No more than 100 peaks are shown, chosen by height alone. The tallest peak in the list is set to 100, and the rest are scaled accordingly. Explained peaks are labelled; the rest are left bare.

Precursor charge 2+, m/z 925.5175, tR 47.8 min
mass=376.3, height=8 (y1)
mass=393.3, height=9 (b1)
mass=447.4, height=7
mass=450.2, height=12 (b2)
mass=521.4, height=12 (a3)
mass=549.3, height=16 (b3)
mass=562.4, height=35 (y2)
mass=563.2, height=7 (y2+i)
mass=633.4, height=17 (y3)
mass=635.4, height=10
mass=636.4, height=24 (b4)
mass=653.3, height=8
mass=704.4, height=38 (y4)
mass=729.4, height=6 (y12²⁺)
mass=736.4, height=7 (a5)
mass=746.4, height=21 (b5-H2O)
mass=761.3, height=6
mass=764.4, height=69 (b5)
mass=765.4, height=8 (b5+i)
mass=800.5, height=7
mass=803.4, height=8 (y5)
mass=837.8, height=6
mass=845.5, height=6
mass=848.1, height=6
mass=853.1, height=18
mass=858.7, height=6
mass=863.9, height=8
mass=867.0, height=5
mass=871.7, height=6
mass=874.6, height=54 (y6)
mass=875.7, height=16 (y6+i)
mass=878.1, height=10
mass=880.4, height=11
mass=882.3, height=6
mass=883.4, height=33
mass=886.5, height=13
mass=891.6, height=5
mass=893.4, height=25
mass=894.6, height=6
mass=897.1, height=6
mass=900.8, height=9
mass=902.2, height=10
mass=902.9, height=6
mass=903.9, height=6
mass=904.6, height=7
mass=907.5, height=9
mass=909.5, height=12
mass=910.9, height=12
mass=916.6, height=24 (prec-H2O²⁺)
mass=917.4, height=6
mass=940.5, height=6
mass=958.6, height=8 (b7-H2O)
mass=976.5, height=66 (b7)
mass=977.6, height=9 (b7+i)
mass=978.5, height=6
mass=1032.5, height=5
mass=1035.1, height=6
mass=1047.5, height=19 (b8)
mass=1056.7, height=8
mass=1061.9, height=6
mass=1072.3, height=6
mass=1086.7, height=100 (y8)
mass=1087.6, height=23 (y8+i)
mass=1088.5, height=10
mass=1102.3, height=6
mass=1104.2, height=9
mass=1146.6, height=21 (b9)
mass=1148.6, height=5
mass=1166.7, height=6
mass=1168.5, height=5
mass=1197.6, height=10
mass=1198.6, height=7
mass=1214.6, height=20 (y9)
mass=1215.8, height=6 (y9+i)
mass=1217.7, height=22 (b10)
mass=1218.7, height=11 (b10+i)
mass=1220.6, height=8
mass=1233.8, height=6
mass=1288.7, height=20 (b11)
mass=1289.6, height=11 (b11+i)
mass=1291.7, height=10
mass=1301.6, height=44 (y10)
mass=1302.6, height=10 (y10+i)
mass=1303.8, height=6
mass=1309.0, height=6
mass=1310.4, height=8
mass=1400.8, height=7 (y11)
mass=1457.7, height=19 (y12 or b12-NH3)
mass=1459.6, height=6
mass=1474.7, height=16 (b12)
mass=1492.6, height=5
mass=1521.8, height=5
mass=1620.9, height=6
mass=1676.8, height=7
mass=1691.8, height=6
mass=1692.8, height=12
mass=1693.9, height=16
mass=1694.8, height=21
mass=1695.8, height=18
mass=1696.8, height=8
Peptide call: [TMT6plex]-YGVSQPDAVAAWK[TMT6plex] (high, 99%)
Elemental formula: C80[13C]8H134N18[15N]2O23; Calculated monoisotopic mass: 1849.0140 Da; Mass error: +3.5 ppm; Share of listed intensity explained: 60%; Bond coverage: 11 of 12; From protein: Alpha-N-acetylglucosaminidase (Naglu, O88325); Location: 481-493; Protein's organism: Mus musculus; Observed mass: 1849.020 Da; Stretches of unproven order: P6-D7

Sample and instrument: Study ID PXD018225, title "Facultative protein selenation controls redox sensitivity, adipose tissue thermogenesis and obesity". The sample comes from Mus musculus. Proteolysis: trypsin. Recorded with CID fragmentation (instrument: LTQ Orbitrap Velos). The fragment scans are low resolution (about ±0.5 m/z).